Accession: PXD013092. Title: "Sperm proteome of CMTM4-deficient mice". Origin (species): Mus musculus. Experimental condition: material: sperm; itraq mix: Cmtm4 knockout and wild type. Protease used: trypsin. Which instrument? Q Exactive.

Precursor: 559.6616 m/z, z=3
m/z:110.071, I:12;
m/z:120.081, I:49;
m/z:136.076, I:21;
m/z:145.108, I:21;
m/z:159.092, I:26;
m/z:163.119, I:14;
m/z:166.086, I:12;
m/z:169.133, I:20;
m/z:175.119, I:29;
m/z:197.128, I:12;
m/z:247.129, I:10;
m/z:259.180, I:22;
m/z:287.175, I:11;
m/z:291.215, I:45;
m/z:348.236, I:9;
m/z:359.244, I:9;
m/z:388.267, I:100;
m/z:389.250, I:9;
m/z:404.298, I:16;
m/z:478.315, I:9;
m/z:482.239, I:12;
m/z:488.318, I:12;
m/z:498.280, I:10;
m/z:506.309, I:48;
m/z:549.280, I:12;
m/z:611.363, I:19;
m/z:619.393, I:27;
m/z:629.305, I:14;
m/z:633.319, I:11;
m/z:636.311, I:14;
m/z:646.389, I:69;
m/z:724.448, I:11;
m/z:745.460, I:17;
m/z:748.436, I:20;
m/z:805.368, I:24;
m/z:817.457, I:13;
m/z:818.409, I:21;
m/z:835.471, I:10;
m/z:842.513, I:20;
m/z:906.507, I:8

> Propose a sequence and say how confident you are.
  [+144.1021]-ITFIESPVSAVITR	99%

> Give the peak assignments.
175.119 [y1]; 389.250 [y3]; 488.318 [y4]; 646.389 [y6]; 745.460 [y7]; 842.513 [y8]; 359.244 [b2]; 506.309 [b3]; 619.393 [b4]; 748.436 [b5]; 835.471 [b6]; 817.457 [b6-H2O]; 478.315 [a3]; 169.133 [int PV-CO]; 197.128 [int PV]; 120.081 [imm F]; 145.108 [tag ion]

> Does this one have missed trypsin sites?
Missed cleavages: none.

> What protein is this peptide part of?
CUB and zona pellucida-like domain-containing protein 1 (Cuzd1, P70412), residues 342 to 355.

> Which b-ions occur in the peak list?
b2, b3, b4, b5 and b6.

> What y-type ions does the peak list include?
y1, y3, y4, y6, y7 and y8.